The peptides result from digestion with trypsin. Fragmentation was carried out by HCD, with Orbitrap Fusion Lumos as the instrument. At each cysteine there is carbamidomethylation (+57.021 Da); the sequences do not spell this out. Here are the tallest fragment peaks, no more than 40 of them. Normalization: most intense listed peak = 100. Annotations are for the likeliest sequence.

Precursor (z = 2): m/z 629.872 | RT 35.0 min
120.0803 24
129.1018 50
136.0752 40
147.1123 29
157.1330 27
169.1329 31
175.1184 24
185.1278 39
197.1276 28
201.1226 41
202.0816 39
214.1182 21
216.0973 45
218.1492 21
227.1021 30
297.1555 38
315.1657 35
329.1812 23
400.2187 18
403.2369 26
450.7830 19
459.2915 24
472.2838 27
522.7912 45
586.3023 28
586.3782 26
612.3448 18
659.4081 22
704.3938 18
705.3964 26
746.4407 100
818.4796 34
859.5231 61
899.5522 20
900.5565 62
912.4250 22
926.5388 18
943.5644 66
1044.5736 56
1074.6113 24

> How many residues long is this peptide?
12 residues.

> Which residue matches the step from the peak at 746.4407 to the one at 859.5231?
With a residue mass of 113.0841, leucine or isoleucine (L/I) matches the gap of 113.0824.

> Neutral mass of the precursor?
Applying (m/z − 1.00728) × 2 yields 1257.729 Da.

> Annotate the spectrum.
y1 (147.1123), y2 (218.1492), y4 (459.2915), y6 (659.4081), y7 (746.4407), y8 (859.5231), y10 (1074.6113), b2 (185.1278), b4 (400.2187), y1-H2O (129.1018), y2-NH3 (201.1226), y3-NH3 (329.1812), a2 (157.1330)

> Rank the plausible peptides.
LASQISTVLQAK, high, 99%

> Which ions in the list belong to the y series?
y1, y2, y4, y6, y7, y8 and y10.

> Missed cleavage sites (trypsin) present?
No site was missed.